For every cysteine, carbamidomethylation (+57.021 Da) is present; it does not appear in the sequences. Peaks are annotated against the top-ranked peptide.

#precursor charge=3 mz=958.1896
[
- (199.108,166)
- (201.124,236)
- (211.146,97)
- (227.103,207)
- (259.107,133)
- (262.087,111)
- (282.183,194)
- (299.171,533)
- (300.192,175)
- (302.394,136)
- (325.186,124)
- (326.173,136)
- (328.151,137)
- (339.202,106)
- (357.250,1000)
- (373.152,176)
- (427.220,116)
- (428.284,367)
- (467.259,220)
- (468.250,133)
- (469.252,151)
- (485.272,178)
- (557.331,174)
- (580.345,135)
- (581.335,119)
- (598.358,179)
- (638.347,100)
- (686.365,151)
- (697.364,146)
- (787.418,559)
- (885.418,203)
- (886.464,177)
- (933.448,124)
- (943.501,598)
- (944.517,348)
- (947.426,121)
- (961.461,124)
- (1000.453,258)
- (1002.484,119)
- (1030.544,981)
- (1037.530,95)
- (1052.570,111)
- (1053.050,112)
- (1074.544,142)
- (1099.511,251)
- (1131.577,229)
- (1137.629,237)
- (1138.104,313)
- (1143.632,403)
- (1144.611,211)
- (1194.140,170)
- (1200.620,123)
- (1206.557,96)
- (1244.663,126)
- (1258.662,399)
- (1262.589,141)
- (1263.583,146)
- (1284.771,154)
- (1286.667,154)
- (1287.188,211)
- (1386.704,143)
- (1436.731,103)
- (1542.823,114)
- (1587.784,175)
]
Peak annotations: 357.250 y3, 1030.544 y10, 943.501 y9, 787.418 y7, 299.171 internal LGQ, 1143.632 y11, 1258.662 y12, 428.284 y4, 1138.104 y22++, 201.124 internal LS, 467.259 b5-H2O, 1287.188 y25++, 282.183 b3-H2O, 598.358 b6, 485.272 b5, 300.192 b3, 1587.784 y16, 557.331 y5, 686.365 y6, 1386.704 y14, 580.345 b6-H2O, 468.250 b5-NH3, 581.335 b6-NH3, 1053.050 y20++, 339.202 b4-H2O, 638.347 b7-NH3
Possible identities:
1) SVLGQLGITK[Trimethyl]VFSNGADLSGVTEEAPLK | good, 85%
PTMs: trimethylation on K10; Formula: C128H214N32O42; Calculated monoisotopic mass: 2871.5593 Da; Explained intensity: 57%; Residues whose order the peaks leave open: S1-L3, G4-Q5, G7-I8, T9-F12, S13-N14, G15-A16, G20-V21, P26-K28

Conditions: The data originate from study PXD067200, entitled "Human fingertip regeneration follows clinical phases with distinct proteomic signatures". Origin (species): Homo sapiens. Sample conditions: material: wound fluid; clinical group: fingertip amputation wound; treatment: silicone finger cap. Proteins were digested with trypsin. Run on Q Exactive HF.